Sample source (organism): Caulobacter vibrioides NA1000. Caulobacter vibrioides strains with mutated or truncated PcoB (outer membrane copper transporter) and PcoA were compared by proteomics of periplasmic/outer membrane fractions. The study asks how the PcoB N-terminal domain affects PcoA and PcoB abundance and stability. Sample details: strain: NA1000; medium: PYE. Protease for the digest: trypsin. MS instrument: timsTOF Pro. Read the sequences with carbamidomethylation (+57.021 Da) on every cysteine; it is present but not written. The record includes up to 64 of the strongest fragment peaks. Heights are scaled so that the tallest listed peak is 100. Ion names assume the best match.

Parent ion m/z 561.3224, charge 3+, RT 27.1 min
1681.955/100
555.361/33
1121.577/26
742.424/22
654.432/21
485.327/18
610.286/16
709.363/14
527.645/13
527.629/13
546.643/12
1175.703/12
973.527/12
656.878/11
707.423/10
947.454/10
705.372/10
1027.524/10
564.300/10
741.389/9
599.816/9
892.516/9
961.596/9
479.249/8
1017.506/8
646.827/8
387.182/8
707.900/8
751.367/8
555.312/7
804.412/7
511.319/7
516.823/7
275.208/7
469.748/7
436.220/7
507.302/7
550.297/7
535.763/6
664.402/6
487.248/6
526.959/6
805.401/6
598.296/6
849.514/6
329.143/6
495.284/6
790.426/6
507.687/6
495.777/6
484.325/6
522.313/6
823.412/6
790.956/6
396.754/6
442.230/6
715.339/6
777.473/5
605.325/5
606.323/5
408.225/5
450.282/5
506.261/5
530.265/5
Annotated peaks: 484.325 [y(4)] | 516.823 [y(10)(2+)] | 555.312 [precursor-H2O(3+)] | 555.361 [y(5)] | 564.300 [b(12)(2+)] | 599.816 [b(13)(2+)] | 654.432 [y(6)] | 742.424 [y(15)(2+)] | 790.956 [y(16)(2+)] | 961.596 [y(9)] | 1681.955 [precursor]
Top candidate: TPATHAAALGHVAPLVR
Confidence: 0.90
Alternatives: n/a
Modifications: none; Molecular formula: C75H124N24O20; Theoretical neutral mass: 1680.9424 Da; Mass error: +1.8 ppm; Share of listed intensity explained: 34%; Bonds covered: 7 of 16; Protein: Carbon-nitrogen hydrolase family protein (CCNA_00871, A0A0H3C805)